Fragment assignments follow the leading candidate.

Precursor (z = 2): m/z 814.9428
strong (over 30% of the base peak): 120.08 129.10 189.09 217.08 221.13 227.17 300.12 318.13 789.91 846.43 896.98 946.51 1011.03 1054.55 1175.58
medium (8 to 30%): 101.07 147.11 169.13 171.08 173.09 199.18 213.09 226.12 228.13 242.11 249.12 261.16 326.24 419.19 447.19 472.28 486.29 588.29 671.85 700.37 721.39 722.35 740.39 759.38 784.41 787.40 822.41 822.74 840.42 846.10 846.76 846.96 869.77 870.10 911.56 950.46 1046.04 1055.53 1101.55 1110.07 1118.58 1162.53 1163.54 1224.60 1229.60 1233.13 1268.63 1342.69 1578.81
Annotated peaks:
y1 +K: 147.11
y4 +PVE: 472.28
y6 +PM: 700.37
y7 +S: 787.40
y8 +Y: 950.46
y10 +PQ: 1175.58
y10(2+): 588.29
b2 +LL: 227.17
b3 +V: 326.24
y1-H2O: 129.10
a2: 199.18
imm. Q: 101.07
Sequence: LLVQPQYSPMPVEK (0.99)
PTMs: none | Formula: C75H121N17O21S | Theoretical neutral mass: 1627.8644 Da | Mass error: +4.1 ppm | Intensity explained: 22% | Source protein: ATP synthase subunit alpha (atpA, A0A6N2U709) | Taxon: Bacteroides intestinalis | Measured neutral mass: 1627.871 Da | Residues whose order the peaks leave open: P5-Q6, P9-M10, P11-E13
Apparently also in the isolation window: SETFSTAADNQSEVTIHVLQGERPMAAQNK/4 at m/z 815.65, with b2 217.08, y2 261.16, b3 318.13, y7 759.38, y10 1101.55, y11 1229.60, y12 1342.69, y14 1578.81

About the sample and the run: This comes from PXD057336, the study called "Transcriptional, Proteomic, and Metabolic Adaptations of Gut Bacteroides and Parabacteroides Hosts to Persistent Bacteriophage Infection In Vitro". Enzyme used for proteolysis: trypsin. Fragmentation was carried out by HCD, with Orbitrap Exploris 480 as the instrument.